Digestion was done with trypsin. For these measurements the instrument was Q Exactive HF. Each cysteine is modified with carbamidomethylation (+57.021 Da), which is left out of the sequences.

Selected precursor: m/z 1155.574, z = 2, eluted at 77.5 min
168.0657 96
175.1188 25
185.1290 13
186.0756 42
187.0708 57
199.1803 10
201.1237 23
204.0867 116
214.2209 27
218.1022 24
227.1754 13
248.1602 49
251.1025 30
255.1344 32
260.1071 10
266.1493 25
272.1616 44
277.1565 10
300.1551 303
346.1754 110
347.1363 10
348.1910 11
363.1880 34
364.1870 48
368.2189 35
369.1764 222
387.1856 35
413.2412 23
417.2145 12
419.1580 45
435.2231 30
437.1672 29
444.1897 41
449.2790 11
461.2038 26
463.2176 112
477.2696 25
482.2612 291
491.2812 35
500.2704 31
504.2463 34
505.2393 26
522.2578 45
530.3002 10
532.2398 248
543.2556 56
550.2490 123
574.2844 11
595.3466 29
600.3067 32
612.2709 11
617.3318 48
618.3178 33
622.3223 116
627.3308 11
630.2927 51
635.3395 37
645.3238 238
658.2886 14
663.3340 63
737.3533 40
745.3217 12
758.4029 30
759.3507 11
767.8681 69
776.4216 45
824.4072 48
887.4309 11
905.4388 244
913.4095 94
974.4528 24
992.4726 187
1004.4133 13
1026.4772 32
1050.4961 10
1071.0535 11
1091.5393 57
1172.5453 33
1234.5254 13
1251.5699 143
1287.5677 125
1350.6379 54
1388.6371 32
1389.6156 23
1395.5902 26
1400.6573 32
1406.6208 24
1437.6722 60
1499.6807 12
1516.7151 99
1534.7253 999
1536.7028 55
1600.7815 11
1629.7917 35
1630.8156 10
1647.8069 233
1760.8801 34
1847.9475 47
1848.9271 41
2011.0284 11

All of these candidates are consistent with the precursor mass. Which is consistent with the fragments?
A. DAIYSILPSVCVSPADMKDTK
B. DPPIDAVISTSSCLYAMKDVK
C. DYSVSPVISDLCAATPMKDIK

Which one? A, DAIYSILPSVCVSPADMKDTK.

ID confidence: confident, 99%
Annotation: y2 at 248.16 | y3 at 363.19 | y4 at 491.28 | y5 at 622.32 | y6 at 737.35 | y8 at 905.44 | y9 at 992.47 | y10 at 1091.54 | y11 at 1251.57 | y12 at 1350.64 | y13 at 1437.67 | y14 at 1534.73 | y14^2 at 767.87 | y15 at 1647.81 | y15^2 at 824.41 | y16 at 1760.88 | b2 at 187.07 | b3 at 300.16 | b4 at 463.22 | b5 at 550.25 | b6 at 663.33 | b7 at 776.42 | y8-H2O at 887.43 | y9-H2O at 974.45 | y14-H2O at 1516.72 | y14-NH3^2 at 759.35 | y15-H2O at 1629.79 | b5-H2O at 532.24 | b6-H2O at 645.32 | b7-H2O at 758.40 | a3 at 272.16 | a4 at 435.22 | a5 at 522.26 | a6 at 635.34 | int. AI at 185.13 | int. IL-CO at 199.18 | int. SI at 201.12 | int. IL at 227.18 | int. YS at 251.10 | int. VC at 260.11 | int. IY at 277.16 | int. IYS-H2O at 346.18 | int. SVC at 347.14 | int. AIY at 348.19 | int. IYS at 364.19 | int. PSVC at 444.19 | int. IYSI at 477.27 | int. PSVCV at 543.26 | int. PSVCVS at 630.29 | int. PADMKD at 658.29